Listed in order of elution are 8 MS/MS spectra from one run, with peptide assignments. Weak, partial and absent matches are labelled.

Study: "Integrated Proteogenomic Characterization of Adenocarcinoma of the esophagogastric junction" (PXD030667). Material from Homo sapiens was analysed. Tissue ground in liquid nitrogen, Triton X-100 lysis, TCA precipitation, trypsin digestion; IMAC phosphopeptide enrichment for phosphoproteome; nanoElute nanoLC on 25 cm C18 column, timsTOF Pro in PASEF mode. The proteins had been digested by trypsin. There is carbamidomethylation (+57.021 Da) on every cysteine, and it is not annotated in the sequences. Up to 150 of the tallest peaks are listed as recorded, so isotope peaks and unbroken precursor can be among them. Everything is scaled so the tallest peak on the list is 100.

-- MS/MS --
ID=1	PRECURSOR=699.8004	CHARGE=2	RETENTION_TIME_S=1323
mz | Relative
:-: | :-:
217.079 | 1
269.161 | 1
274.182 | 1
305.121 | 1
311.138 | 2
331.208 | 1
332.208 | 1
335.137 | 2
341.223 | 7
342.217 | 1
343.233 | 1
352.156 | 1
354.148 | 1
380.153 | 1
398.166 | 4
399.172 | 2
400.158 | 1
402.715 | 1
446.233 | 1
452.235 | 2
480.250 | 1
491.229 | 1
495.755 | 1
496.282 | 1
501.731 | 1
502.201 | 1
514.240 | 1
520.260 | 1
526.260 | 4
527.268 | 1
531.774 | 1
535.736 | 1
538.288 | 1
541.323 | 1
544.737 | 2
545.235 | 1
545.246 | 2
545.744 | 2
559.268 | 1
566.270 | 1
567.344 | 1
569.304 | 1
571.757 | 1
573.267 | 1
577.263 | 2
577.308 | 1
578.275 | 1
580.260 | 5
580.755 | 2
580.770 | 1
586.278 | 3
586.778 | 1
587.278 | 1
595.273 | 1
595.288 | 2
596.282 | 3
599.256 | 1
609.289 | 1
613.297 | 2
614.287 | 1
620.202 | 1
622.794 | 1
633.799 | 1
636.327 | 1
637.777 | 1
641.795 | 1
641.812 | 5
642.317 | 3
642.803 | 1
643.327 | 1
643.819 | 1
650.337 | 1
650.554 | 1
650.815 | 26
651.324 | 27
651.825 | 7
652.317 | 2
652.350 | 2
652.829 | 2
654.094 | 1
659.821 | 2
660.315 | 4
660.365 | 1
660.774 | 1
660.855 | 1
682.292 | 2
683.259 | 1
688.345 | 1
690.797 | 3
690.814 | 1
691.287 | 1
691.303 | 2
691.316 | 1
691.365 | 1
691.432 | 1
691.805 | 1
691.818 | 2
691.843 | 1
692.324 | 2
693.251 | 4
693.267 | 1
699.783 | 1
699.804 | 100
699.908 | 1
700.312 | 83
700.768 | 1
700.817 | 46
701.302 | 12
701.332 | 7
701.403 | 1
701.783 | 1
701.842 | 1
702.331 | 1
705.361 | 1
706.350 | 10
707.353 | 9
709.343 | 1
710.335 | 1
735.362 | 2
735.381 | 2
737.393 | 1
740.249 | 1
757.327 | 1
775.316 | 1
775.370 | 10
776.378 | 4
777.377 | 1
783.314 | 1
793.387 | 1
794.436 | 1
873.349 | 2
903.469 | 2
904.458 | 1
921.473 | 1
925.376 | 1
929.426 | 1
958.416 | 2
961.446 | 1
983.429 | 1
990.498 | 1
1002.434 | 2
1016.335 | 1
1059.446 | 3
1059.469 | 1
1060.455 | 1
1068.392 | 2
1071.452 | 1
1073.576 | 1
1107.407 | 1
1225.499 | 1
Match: no reliable match
Observed mass: 1397.586 Da

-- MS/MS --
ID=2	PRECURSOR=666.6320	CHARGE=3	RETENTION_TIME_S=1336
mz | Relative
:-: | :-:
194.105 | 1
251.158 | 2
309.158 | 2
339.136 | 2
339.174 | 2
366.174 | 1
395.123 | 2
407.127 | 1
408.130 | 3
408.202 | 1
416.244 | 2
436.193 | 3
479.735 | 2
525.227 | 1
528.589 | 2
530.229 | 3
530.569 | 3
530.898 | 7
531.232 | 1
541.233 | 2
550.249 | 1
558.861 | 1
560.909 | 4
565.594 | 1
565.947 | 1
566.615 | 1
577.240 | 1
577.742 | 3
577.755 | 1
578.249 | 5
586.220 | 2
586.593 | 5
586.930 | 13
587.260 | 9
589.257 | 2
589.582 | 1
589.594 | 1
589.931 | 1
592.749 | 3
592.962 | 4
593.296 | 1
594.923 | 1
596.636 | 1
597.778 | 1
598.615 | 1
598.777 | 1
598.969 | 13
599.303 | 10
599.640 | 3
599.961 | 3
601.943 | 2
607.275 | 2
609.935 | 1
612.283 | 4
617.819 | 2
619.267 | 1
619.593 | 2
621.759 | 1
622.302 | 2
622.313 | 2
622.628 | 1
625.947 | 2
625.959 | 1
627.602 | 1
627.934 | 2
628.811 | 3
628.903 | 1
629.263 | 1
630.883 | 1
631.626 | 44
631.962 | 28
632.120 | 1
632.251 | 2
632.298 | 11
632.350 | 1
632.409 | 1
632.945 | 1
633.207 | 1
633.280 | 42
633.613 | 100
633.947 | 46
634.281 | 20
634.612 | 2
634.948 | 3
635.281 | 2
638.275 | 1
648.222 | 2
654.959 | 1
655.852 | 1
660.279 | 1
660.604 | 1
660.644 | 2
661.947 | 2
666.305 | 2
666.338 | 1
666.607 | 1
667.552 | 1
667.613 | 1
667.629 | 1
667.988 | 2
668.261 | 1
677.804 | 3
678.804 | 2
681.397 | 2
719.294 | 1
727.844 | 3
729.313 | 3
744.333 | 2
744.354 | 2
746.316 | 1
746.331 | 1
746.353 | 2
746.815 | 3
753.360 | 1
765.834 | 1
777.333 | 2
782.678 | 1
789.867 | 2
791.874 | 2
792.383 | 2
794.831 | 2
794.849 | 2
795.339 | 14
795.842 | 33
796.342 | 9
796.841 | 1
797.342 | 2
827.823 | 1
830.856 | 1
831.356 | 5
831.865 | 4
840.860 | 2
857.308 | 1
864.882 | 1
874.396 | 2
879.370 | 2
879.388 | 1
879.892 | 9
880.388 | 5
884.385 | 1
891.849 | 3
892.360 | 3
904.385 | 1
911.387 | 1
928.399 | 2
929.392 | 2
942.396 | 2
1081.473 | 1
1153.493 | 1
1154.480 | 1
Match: none found
Observed mass: 1996.874 Da

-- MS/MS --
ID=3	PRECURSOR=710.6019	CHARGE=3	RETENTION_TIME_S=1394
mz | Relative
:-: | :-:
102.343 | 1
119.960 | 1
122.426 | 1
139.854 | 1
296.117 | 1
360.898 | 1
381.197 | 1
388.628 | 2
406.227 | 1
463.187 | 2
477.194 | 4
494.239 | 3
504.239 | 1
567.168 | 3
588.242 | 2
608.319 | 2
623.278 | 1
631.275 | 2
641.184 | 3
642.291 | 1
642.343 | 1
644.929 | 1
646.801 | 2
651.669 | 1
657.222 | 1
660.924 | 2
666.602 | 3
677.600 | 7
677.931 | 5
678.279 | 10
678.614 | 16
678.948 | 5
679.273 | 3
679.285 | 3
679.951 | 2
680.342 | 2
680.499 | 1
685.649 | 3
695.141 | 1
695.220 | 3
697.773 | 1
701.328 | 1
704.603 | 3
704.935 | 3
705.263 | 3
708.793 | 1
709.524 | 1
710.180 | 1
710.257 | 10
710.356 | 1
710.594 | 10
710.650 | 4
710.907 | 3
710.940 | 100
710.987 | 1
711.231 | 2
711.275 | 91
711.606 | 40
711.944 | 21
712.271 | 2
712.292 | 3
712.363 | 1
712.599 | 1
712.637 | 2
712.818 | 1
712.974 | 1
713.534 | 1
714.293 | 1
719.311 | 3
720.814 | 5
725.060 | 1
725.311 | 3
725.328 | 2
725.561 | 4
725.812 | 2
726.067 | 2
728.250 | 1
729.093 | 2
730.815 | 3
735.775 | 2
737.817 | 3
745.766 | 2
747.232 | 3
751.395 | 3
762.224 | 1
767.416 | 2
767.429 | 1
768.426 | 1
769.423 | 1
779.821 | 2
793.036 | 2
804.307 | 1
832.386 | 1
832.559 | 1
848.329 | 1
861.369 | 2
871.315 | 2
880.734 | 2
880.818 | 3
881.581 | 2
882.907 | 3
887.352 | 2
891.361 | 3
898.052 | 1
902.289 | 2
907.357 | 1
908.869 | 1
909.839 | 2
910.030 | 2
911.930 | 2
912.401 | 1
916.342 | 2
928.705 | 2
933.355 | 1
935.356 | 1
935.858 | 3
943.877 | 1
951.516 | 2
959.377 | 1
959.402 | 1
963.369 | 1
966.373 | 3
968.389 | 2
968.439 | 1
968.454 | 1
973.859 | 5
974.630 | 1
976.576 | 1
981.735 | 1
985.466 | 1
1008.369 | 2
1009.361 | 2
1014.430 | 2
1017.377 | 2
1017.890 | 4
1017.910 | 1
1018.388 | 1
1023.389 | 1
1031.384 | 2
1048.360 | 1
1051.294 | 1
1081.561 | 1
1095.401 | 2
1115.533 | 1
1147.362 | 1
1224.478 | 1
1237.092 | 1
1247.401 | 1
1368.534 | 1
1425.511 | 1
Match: no peptide assigned
Observed mass: 2128.784 Da

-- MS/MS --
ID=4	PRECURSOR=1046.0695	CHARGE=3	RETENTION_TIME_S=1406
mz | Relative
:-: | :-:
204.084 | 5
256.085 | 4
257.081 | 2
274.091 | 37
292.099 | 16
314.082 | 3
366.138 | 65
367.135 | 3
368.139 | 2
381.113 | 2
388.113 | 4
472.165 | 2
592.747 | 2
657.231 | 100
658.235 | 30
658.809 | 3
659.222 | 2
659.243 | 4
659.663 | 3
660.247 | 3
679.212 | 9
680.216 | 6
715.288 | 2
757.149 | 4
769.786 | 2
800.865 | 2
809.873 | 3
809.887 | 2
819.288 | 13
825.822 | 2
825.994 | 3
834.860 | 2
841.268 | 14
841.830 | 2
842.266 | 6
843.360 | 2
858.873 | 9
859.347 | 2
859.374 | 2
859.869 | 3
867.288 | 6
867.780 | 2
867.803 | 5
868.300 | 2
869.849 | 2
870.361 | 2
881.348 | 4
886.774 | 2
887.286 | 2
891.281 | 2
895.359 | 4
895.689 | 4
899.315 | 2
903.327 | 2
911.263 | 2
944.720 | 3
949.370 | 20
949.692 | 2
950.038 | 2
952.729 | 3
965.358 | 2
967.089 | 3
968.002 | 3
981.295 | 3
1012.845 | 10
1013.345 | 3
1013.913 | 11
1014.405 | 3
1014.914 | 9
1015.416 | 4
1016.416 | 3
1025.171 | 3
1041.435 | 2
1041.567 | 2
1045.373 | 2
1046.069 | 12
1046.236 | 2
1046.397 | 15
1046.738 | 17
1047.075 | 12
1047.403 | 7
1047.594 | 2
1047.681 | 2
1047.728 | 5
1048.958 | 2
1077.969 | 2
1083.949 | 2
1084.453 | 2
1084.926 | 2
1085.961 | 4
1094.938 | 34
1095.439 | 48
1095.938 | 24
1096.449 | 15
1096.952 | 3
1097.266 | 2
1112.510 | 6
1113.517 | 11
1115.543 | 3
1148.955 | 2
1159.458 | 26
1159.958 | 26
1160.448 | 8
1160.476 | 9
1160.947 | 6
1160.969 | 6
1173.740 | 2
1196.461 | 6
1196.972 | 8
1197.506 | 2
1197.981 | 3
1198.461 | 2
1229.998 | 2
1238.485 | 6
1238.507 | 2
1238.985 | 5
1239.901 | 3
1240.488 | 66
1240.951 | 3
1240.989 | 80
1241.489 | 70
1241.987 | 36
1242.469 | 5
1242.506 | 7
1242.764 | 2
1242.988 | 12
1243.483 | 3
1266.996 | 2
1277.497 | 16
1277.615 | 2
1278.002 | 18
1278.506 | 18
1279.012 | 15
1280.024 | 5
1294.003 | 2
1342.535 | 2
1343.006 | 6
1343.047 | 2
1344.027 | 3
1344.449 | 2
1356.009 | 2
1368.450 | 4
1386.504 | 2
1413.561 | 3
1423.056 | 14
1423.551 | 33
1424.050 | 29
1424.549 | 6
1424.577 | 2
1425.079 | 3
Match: unknown
Observed mass: 3135.187 Da

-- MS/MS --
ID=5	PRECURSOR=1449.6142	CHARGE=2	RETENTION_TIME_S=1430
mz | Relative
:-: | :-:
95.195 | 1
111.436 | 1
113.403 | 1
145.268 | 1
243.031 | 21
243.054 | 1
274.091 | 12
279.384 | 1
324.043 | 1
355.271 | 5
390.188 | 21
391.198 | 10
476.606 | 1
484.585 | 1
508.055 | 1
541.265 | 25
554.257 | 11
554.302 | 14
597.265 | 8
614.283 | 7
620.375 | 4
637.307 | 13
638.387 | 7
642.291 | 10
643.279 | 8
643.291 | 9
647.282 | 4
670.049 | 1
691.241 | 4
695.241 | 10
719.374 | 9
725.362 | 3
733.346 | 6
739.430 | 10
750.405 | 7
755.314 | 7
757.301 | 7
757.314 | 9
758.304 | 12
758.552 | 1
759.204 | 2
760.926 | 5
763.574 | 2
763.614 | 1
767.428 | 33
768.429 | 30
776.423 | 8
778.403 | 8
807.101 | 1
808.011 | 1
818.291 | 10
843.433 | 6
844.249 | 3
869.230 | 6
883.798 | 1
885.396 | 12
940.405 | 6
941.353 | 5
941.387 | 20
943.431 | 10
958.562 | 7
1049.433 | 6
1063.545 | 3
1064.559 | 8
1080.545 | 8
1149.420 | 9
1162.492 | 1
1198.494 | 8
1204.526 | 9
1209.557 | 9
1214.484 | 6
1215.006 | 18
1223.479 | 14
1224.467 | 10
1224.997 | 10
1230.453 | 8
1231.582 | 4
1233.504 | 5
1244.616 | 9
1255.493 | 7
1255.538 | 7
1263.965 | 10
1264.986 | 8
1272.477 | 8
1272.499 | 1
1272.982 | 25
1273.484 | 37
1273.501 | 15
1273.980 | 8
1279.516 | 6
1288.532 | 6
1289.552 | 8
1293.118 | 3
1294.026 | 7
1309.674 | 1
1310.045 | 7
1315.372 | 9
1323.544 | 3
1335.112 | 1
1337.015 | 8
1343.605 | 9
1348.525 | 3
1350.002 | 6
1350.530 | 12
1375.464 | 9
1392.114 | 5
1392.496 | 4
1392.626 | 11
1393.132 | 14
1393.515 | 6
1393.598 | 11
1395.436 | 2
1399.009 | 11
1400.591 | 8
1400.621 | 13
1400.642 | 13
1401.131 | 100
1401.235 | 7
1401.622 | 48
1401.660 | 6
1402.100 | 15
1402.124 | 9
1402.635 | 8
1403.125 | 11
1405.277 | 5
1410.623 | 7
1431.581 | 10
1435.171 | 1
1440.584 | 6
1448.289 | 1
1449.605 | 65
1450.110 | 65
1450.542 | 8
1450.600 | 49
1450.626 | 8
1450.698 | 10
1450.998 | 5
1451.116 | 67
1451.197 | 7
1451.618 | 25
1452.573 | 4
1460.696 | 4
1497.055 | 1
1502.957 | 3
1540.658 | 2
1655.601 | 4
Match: none found
Observed mass: 2897.214 Da

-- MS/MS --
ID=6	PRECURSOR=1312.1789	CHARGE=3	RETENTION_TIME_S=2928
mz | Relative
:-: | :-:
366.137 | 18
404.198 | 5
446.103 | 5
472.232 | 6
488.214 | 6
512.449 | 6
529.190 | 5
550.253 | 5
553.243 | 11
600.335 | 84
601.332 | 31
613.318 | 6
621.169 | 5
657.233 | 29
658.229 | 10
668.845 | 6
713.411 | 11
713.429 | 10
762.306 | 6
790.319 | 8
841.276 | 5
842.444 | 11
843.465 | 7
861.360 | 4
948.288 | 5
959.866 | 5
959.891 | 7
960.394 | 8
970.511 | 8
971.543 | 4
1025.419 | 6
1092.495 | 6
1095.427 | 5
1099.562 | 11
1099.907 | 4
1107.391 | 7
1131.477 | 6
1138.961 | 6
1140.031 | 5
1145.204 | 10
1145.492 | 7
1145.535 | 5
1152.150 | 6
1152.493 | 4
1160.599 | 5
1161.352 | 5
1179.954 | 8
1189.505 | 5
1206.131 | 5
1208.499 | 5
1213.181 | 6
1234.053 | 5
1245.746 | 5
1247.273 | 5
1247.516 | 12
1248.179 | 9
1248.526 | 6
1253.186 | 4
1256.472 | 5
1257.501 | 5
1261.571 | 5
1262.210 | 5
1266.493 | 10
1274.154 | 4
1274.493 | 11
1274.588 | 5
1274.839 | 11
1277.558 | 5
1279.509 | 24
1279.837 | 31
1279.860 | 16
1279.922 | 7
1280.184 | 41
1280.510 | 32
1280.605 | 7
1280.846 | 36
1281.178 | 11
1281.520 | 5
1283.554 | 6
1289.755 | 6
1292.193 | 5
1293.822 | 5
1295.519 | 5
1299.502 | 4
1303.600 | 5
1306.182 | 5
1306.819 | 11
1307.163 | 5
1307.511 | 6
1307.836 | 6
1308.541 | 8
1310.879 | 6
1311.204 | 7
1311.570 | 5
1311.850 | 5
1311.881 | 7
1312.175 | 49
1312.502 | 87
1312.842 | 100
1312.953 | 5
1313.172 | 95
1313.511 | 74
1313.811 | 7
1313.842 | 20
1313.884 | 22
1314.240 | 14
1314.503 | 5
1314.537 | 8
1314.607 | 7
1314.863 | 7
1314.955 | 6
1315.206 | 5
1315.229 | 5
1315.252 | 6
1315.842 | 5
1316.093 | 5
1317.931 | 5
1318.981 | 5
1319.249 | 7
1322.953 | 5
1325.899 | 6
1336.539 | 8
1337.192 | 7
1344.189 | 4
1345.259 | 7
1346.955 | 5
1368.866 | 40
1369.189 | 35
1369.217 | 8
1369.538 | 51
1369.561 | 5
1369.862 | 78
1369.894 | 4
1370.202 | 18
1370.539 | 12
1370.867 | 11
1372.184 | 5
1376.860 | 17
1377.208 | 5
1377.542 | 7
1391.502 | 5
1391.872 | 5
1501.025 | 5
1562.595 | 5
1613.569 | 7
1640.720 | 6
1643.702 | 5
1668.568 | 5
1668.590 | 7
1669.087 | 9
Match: unidentified
Observed mass: 3933.515 Da

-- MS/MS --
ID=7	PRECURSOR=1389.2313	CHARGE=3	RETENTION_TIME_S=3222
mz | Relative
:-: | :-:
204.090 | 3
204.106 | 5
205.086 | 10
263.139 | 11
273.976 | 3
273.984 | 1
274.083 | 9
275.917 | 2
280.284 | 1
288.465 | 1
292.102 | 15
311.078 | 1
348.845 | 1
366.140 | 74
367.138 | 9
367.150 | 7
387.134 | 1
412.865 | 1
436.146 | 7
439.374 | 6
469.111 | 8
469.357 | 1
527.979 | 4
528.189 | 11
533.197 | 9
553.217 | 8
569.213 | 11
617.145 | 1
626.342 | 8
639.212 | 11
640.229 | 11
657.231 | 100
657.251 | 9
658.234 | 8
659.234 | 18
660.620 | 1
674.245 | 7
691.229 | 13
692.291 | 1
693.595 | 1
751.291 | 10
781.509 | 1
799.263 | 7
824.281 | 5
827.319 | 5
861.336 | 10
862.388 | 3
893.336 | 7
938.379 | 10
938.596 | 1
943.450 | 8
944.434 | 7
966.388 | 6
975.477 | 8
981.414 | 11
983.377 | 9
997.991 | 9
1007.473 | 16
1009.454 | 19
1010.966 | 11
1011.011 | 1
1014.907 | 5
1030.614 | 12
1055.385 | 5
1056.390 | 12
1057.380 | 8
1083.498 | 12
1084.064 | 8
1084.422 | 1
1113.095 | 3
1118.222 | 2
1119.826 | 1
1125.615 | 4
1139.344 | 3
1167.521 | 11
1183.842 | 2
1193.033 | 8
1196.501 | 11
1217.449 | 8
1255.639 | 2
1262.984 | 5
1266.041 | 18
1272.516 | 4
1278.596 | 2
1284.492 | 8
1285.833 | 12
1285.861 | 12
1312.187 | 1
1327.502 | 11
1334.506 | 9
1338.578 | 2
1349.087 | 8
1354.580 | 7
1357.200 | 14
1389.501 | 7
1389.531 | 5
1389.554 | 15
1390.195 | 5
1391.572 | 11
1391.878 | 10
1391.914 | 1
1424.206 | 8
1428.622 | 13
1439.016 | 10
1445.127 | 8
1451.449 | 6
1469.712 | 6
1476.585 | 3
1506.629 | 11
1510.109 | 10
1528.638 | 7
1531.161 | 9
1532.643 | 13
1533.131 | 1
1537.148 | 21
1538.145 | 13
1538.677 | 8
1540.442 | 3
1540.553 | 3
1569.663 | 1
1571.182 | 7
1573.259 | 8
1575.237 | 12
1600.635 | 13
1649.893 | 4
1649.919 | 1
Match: no reliable match
Observed mass: 4164.672 Da

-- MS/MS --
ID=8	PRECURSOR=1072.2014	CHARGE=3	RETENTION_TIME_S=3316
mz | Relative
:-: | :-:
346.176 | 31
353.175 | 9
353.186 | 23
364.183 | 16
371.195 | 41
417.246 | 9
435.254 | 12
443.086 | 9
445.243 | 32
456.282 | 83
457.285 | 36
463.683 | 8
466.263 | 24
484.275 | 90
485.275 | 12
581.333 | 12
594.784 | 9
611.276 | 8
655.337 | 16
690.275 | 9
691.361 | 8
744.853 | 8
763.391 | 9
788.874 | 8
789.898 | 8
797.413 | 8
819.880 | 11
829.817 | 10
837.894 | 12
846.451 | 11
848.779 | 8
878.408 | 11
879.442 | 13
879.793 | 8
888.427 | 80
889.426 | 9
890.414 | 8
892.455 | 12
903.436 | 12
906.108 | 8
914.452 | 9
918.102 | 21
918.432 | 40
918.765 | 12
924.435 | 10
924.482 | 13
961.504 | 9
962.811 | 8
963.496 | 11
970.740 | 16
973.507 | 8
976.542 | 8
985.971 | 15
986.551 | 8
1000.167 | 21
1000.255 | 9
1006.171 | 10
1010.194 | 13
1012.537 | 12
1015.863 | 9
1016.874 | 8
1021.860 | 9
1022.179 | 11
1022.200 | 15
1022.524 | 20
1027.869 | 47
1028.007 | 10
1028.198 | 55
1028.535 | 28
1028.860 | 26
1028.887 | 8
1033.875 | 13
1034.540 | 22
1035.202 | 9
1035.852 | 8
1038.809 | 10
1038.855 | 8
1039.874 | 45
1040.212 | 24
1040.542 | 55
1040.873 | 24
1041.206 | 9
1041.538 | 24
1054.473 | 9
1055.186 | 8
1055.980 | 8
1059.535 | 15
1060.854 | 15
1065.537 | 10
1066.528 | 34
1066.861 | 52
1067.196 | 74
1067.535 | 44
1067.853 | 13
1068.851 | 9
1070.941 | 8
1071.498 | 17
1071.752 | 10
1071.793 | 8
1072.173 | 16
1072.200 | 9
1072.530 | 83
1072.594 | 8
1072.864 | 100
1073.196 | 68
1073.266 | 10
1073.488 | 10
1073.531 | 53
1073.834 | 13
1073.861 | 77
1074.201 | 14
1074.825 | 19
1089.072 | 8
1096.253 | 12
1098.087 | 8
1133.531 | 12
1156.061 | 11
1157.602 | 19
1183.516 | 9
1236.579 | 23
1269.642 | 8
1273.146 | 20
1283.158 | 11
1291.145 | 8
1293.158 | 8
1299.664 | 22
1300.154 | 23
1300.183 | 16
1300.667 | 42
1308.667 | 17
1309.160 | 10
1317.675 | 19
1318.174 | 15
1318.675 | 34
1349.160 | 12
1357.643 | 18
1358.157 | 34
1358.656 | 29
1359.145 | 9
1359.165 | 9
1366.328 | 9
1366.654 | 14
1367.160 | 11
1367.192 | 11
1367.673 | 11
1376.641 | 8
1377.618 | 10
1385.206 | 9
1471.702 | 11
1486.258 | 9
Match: no reliable match
Observed mass: 3213.582 Da